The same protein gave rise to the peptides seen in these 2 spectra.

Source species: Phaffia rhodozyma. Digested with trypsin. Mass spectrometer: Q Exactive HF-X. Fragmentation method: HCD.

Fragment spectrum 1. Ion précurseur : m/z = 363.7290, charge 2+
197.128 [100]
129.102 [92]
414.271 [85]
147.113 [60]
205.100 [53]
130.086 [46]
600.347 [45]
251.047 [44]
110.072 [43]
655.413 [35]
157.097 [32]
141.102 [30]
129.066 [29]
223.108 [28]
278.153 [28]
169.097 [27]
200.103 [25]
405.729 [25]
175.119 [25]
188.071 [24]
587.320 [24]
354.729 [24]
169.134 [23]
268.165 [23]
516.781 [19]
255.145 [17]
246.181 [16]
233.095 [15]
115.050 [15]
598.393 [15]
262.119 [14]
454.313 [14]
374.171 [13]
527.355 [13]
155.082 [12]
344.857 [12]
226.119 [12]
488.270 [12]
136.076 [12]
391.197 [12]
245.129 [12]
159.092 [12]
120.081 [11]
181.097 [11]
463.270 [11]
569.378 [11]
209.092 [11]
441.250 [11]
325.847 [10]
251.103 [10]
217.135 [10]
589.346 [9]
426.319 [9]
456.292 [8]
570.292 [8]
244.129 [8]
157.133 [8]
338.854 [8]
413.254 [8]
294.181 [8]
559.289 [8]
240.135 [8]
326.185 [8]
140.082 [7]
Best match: AGALPAVK - 0.99
What each peak is: 147.113 (y1); 246.181 (y2); 414.271 (y4); 527.355 (y5); 598.393 (y6); 655.413 (y7); 129.066 (b2); 200.103 (b3); 129.102 (y1-H2O); 130.086 (y1-NH3); 463.270 (b6-H2O); 268.165 (int. PAV)

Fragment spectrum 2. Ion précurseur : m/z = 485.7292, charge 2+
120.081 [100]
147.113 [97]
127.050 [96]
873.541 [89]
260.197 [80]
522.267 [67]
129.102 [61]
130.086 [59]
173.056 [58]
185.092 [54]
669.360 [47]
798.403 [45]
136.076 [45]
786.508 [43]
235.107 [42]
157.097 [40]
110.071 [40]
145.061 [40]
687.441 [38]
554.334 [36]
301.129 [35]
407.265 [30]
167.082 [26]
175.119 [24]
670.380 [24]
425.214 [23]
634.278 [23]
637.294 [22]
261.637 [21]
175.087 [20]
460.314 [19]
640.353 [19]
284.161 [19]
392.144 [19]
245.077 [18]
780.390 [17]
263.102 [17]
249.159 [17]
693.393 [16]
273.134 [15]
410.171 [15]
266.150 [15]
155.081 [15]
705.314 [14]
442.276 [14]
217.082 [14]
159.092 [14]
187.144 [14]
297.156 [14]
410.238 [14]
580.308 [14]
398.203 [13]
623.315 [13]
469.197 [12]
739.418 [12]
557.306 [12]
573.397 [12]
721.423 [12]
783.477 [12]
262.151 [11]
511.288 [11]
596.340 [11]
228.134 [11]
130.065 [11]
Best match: GDEDFFLK - 0.99
What each peak is: 147.113 (y1); 260.197 (y2); 407.265 (y3); 554.334 (y4); 669.360 (y5); 798.403 (y6); 173.056 (b2); 129.102 (y1-H2O); 130.086 (y1-NH3); 780.390 (y6-H2O); 145.061 (a2); 392.144 (int. EDF); 410.171 (int. DFF); 120.081 (imm. F)
Likely also present: HYWFAETPYSR [z=3] - 175.119 (y1); 262.151 (y2); 301.129 (b2); 425.214 (y3); 522.267 (y4); 623.315 (y5); 634.278 (b4); 705.314 (b5)

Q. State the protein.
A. Cytochrome b-c1 complex subunit 2, mitochondrial (A0A0F7SJD9).

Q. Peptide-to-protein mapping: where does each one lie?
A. GDEDFFLK (110-117), AGALPAVK (234-241).

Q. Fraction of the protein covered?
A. 4% of the sequence (16 out of 446 residues).